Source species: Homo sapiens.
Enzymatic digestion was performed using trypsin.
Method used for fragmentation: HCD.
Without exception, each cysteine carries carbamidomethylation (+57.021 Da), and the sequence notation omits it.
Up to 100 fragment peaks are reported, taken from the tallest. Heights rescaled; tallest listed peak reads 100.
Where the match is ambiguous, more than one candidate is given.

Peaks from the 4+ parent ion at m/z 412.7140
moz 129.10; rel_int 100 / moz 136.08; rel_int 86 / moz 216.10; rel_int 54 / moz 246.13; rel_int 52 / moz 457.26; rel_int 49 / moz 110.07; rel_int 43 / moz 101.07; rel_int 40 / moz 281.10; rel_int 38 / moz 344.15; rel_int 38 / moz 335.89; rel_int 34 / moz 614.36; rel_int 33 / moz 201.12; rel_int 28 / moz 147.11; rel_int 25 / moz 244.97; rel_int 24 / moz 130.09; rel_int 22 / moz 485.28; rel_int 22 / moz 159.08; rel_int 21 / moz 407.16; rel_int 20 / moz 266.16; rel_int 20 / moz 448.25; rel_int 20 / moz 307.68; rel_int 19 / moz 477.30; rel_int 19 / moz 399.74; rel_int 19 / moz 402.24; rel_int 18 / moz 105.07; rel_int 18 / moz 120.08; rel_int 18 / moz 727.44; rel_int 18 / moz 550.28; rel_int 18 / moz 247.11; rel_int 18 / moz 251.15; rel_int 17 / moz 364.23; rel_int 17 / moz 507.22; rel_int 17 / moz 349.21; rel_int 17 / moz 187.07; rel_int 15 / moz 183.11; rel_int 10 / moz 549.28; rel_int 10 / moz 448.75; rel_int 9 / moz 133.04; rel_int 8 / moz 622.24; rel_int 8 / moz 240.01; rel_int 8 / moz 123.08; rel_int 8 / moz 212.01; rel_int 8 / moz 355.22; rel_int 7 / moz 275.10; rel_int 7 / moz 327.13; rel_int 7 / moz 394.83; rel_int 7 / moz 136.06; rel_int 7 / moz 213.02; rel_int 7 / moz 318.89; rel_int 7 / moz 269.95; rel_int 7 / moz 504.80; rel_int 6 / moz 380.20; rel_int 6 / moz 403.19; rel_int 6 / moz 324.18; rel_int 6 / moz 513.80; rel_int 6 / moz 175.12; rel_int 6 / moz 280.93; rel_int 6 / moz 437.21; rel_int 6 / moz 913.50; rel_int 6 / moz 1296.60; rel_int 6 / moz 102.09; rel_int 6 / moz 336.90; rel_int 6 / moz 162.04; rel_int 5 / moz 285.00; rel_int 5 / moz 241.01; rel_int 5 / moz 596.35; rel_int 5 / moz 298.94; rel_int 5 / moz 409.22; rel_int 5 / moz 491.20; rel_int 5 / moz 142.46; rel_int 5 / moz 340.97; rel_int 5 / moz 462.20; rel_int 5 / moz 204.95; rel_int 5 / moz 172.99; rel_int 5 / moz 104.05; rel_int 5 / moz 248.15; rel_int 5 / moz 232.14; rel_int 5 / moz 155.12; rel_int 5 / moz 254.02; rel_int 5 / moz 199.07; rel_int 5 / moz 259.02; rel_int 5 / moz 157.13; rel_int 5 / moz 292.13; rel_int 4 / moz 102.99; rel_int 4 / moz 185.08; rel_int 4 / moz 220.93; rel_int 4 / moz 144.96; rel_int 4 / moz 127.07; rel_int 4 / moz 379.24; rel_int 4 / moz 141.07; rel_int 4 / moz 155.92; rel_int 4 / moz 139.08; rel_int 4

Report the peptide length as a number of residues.
It has 14 residues.

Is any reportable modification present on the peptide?
Yes, specifically deamidation on N7.

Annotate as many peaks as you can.
129.10	y1-H2O+
136.08	immonium Y
216.10	b2+
457.26	y8++
110.07	immonium H
101.07	immonium Q
344.15	b3+
614.36	y5+
147.11	y1+
130.09	y1-NH3+
159.08	internal-N(deam)A-CO
407.16	internal-QYD
266.16	internal-HK
448.25	y8-H2O++
307.68	y5++
477.30	y4+
399.74	y7++
727.44	y6+
251.15	internal-LH
364.23	y6++
507.22	b4+
349.21	y3+
187.07	internal-N(deam)A
448.75	y8-NH3++
622.24	b5+
355.22	y6-H2O++
327.13	b3-NH3+
504.80	y9-H2O++
513.80	y9++
913.50	y8+
596.35	y5-H2O+
199.07	b2-NH3+
292.13	internal-QY
379.24	internal-LHK

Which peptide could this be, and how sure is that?
SQQYDLN(deam)ALHKTTK
Posterior probability: 0.99

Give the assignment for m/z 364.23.
At m/z 364.23 the ion is y6++, which denotes the last 6 residues (LHKTTK), charge 2+.

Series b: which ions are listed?
b2, b3, b4 and b5.

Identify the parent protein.
Semenogelin-1 (SEMG1, P04279), residues 82 to 95.

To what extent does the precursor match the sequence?
The theoretical m/z is 412.7139, which gives an error of +0.3 ppm.